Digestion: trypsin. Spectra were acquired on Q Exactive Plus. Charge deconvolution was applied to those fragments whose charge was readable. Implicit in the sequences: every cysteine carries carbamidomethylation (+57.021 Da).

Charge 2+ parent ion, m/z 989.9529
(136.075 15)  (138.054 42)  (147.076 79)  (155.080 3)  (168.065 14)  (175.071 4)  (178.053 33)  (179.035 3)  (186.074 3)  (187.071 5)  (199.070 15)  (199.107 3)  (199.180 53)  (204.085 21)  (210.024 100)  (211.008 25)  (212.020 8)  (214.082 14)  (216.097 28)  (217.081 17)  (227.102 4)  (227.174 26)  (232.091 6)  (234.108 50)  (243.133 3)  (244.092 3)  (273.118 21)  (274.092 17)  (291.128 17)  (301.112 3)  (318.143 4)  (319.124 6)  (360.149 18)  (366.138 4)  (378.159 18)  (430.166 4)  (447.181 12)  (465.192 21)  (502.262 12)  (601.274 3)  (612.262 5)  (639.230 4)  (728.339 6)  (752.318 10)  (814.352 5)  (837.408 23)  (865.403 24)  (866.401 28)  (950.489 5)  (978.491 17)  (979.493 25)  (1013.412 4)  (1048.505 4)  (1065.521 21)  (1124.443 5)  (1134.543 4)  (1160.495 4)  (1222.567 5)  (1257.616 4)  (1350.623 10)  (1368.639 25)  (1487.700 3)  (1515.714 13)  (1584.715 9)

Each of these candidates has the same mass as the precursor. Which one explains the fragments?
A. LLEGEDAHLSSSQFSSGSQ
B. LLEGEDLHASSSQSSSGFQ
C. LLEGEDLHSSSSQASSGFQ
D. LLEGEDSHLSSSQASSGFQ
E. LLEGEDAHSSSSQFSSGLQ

The answer is LLEGEDAHLSSSQFSSGSQ, option A. Matched b and y ions per candidate: 11 for A, 5 for B, 2 for C, 2 for D and 4 for E.

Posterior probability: 0.99
Peak identities:
147.076,y1+
175.071,internal SS
187.071,internal EG
199.180,a2+
214.082,internal SSG-H2O
216.097,y2-H2O+
217.081,y2-NH3+
227.174,b2+
232.091,internal SSG
234.108,y2+
243.133,internal LE
273.118,y3-H2O+
291.128,y3+
319.124,internal SSGS
360.149,y4-H2O+
378.159,y4+
447.181,y5-H2O+
465.192,y5+
612.262,y6+
728.339,b7+
837.408,a8+
865.403,b8+
950.489,a9+
978.491,b9+
1065.521,b10+
1134.543,b11-H2O+
1350.623,b13-NH3+
1584.715,b15-NH3+